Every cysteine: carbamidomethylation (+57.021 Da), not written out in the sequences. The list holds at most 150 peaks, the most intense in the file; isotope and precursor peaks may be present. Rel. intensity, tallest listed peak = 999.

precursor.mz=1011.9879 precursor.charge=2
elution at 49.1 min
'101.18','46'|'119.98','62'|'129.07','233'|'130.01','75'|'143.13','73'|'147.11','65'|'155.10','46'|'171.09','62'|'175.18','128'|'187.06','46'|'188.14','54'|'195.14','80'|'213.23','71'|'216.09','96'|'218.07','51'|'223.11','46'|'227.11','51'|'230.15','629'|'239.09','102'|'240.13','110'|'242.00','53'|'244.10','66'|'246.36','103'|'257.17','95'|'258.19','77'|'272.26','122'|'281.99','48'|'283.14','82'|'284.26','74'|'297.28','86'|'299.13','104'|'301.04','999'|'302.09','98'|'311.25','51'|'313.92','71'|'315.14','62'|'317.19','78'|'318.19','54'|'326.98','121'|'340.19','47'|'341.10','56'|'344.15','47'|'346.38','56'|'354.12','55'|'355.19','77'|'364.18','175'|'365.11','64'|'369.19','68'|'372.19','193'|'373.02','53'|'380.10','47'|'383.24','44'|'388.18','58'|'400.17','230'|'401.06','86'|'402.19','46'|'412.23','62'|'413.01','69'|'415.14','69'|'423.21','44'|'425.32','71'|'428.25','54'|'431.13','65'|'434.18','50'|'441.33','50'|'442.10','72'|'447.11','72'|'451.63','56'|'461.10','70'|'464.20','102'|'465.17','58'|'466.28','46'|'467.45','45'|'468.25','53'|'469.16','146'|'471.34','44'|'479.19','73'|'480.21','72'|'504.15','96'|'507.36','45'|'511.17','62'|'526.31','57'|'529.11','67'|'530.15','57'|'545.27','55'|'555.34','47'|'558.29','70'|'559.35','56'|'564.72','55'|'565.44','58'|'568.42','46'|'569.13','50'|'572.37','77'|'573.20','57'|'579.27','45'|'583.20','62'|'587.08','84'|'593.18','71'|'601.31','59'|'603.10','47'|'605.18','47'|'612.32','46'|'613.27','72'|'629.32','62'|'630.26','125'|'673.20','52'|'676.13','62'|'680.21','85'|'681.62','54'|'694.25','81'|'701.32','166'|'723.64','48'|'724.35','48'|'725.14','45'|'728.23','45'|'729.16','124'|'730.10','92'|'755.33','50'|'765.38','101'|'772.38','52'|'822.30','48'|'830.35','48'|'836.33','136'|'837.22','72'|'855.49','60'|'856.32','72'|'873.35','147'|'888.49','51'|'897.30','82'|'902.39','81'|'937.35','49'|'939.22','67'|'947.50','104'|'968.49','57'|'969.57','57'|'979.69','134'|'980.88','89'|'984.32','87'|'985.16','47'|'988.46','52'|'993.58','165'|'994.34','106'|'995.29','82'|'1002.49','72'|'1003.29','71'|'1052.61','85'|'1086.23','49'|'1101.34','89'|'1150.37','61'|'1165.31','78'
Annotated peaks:
ion	m/z
y1	147.11
y2	246.36
y3	317.19
y4	464.20
y5	593.18
y6	694.25
y7	765.38
y8	836.33
y9	937.35
y10	1052.61
y17^2	897.30
b2	230.15
b3	301.04
b4	400.17
y1-H2O	129.07
y3-H2O	299.13
b3-H2O	283.14
b4-NH3	383.24
a4	372.19
a8	830.35
b5-H2O or y9^2	469.16
b4 M+1	401.06
y8 M+1	837.22
Ranked matches:
  TQAVSQQDLDTAATEM[+15.9949]AVK, probability 99%
Molecular formula: C82H139N23O34S
Mass error: +1.8 ppm
Intensity explained: 30%
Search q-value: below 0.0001
Neutral mass: 2021.961 Da
Order not fixed by the main ion series: T1-Q2, S5-L9

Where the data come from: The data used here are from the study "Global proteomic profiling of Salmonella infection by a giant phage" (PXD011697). Sample: Salmonella phage SPN3US. Experimental condition: material: cells; medium: M9CA medium with glucose. Peptides were generated by digestion with trypsin. For these measurements the instrument was Orbitrap Fusion Lumos. Fragment m/z values are accurate only to about 0.5.